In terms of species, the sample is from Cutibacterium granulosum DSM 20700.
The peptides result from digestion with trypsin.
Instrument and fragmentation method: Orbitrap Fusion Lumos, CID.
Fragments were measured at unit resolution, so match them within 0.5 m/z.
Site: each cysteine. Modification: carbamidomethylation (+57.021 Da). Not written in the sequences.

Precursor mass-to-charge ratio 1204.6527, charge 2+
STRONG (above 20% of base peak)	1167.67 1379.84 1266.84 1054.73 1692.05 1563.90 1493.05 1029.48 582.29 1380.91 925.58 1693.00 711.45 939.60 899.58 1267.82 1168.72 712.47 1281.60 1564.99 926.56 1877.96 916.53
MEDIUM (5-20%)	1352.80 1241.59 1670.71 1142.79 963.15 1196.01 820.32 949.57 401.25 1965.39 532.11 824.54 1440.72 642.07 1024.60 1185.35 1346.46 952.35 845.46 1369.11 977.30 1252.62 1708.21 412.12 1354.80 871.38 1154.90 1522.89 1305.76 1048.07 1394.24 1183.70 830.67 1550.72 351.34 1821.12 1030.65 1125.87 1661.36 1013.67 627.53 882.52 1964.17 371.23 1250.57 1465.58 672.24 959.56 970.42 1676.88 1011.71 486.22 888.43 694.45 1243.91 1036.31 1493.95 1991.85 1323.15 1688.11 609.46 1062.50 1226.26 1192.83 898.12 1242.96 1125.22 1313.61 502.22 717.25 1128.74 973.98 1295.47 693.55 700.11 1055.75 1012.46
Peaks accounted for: y5+ 582.29, y6+ +E 711.45, y7+ +L 824.54, y8+ +T 925.58, y9+ +E 1054.73, y10+ +L 1167.67, y11+ +V 1266.84, y12+ +L 1379.84, y13+ +I 1493.05, y14+ +A 1563.90, y16+ +GA 1692.05, y17+ +E 1821.12, y18+ +G 1877.96, y18++ 939.60, b7+ 717.25, b9+ +GA 845.46, b10+ +A 916.53, b11+ +I 1029.48, b12+ +L 1142.79, b13+ +V 1241.59, b14+ +L 1354.80, b19+ 1964.17, y6-NH3+ 694.45, b4-NH3+ 401.25, b10-NH3+ 899.58, b11-H2O+ 1011.71, a10+ 888.43, parent-H2O++ 1196.01, y8+ M+1 926.56, b11+ M+1 1030.65, y9+ M+1 1055.75, y10+ M+1 1168.72, y11+ M+1 1267.82, y12+ M+1 1380.91, y13+ M+1 1493.95, y14+ M+1 1564.99, y16+ M+1 1693.00
Potential peptides:
#1 NGFVLGEGAAILVLETLEHAQAR, 0.99
PTMs: none
Elemental formula: C107H174N30O33
Monoisotopic mass: 2407.2860 Da
Mass error: +2.0 ppm
Share of listed intensity explained: 61%
Backbone bonds with an ion: 14 of 22
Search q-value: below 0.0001